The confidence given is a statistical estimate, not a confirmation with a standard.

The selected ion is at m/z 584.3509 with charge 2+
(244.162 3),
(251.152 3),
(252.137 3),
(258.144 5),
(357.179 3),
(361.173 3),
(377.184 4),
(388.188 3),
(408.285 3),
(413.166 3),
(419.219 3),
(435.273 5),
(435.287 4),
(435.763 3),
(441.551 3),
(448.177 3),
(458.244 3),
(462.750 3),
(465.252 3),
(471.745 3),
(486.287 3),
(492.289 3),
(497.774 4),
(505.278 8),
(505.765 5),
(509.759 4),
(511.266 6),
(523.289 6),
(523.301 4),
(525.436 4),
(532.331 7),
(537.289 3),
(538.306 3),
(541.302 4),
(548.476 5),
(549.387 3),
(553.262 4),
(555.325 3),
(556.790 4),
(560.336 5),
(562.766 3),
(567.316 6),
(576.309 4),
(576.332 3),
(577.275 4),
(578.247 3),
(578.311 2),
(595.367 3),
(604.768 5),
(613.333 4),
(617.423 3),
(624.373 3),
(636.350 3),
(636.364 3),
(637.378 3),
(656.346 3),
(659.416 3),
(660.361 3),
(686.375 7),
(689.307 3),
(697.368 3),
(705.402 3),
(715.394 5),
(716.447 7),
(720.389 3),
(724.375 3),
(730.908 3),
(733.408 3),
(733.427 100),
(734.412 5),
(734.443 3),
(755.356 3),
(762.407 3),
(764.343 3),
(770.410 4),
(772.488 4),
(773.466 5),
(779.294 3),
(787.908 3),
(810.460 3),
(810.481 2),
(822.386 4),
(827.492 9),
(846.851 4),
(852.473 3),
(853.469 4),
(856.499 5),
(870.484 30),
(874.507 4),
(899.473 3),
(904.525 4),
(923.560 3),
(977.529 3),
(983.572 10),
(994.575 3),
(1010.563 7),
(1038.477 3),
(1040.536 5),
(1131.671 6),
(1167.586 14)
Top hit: AIIHPIAGTFK (prob. 0.99)
PTMs: none; Elemental formula: C56H90N14O13; Measured neutral mass: 1166.687 Da
Peak assignments:
int(AGTF): 377.184
b4: 435.273
y9++: 492.289
y5-H2O: 505.278
y5: 523.289
b5: 532.331
b7: 716.447
y7: 733.427
b8: 773.466
y8-H2O: 852.473
b9-H2O: 856.499
y8: 870.484
y9: 983.572

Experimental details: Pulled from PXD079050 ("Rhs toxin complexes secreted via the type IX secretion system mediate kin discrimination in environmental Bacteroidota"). The sample comes from Chryseobacterium nematophagum. The sample: material: culture supernatant (secreted proteins); time: overnight culture; extract: TCA precipitation. Digestion protease: trypsin. Note that the instrument was timsTOF HT.